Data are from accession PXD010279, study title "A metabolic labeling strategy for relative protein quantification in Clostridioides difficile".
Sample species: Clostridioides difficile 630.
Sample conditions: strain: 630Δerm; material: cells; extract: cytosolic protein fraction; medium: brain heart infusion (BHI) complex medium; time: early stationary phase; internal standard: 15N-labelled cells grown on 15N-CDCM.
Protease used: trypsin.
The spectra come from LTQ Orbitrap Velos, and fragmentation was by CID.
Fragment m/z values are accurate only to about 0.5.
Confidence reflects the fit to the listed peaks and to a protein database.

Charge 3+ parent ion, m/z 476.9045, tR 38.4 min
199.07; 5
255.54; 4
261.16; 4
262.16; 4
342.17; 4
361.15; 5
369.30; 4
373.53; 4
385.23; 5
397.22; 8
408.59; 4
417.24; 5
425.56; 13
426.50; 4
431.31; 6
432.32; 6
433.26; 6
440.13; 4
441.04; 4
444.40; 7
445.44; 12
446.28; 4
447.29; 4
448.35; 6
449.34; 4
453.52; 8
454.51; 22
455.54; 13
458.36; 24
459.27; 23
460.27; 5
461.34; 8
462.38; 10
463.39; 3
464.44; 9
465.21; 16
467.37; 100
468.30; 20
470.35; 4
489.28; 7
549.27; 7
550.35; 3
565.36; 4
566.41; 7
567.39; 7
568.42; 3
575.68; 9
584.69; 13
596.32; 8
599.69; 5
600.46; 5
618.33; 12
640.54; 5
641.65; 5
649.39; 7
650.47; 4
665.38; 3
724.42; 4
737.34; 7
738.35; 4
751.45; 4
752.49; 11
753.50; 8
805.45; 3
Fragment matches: 361.15 -> y3, 489.28 -> y4, 618.33 -> y5, 417.24 -> y7^2+, 261.16 -> b2, 596.32 -> b5, 584.69 -> y10^2+ or b10^2+
Candidate peptides:
* IFATYSQEQVDK 0.90
Mods: none; Elemental formula: C64H97N15O22; Monoisotopic mass: 1427.6933 Da; Precursor error: -1.1 ppm; Explained intensity: 10%; Source protein: Aldehyde-alcohol dehydrogenase (adhE1, Q184F6); Protein positions: 27-38; Taxon: Clostridioides difficile